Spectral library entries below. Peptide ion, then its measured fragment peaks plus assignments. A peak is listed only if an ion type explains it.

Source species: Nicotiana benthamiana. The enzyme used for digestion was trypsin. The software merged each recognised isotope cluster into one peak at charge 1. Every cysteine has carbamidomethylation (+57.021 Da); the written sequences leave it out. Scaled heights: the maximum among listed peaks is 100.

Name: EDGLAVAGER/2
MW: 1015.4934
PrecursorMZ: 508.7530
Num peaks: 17
102.055 18 a(1)
112.087 6 R-NH3 immonium
175.119 43 y(1)
217.082 10 a(2)
227.066 11 b(2)-H2O
242.150 7 internal-GLA
245.076 8 b(2)
284.088 6 b(3)-H2O
302.098 12 b(3)
361.183 16 y(3)
397.172 23 b(4)-H2O
432.220 56 y(4)
468.207 11 b(5)-H2O
531.288 51 y(5)
602.323 100 y(6)
715.412 10 y(7)
772.428 27 y(8)
Reliability: almost certain, 99%

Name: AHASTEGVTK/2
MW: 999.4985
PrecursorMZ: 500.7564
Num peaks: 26
110.071 12 H immonium
129.102 55 y(1)-H2O
130.086 11 y(1)-NH3
147.113 25 y(1)
181.108 29 a(2)
209.103 95 b(2)
230.149 4 y(2)-H2O
248.160 20 y(2)
258.145 7 y(5)-H2O++
262.130 2 b(3)-H2O
280.140 15 b(3)
367.171 2 b(4)
387.189 3 internal-TEGV
404.250 8 y(4)
456.234 2 y(9)-H2O++
634.340 4 y(6)
654.284 10 b(7)
721.371 33 y(7)
725.357 4 a(8)
735.343 2 b(8)-H2O
753.348 5 b(8)
774.396 4 y(8)-H2O
792.408 97 y(8)
854.393 2 b(9)
929.467 64 y(9)
1000.500 100 p
Reliability: almost certain, 99%